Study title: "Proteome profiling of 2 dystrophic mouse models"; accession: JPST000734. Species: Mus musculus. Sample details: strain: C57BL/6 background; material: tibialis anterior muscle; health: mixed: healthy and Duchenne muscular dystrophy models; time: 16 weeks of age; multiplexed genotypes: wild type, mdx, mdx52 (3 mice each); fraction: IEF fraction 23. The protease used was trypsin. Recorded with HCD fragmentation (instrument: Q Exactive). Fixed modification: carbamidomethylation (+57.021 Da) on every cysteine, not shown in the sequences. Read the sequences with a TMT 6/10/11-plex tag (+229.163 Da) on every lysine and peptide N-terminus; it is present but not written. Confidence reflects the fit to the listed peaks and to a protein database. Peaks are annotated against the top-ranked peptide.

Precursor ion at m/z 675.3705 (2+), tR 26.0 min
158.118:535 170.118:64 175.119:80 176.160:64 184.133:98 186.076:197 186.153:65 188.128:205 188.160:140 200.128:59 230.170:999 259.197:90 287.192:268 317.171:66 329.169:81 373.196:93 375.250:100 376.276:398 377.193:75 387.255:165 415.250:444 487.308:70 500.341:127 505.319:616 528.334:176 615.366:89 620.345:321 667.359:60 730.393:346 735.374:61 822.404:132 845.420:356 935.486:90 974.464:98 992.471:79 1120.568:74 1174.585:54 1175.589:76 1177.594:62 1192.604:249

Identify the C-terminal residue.
K (lysine).

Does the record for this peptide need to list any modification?
None.

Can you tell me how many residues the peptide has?
Residues: 8.

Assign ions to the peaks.
y_1 376.28
y_2 505.32
y_3 620.35
y_4 735.37
y_5 822.40
y_6 935.49
b_1 287.19
b_2 415.25
b_3 528.33
b_4 615.37
b_5 730.39
b_6 845.42
b_7 974.46
y_2-H2O 487.31
a_1 259.20
a_2 387.26
a_3 500.34
tag ion 230.17

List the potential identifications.
GQLSDDEK
Confidence in the match: 0.99

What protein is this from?
Myosin-11 (Myh11, O08638), residues 5 to 12.

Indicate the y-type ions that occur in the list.
y1, y2, y3, y4, y5 and y6.

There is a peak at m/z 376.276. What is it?
The ion y_1 gives the peak at m/z 376.276; it corresponds to the last residue (K), charge 1+.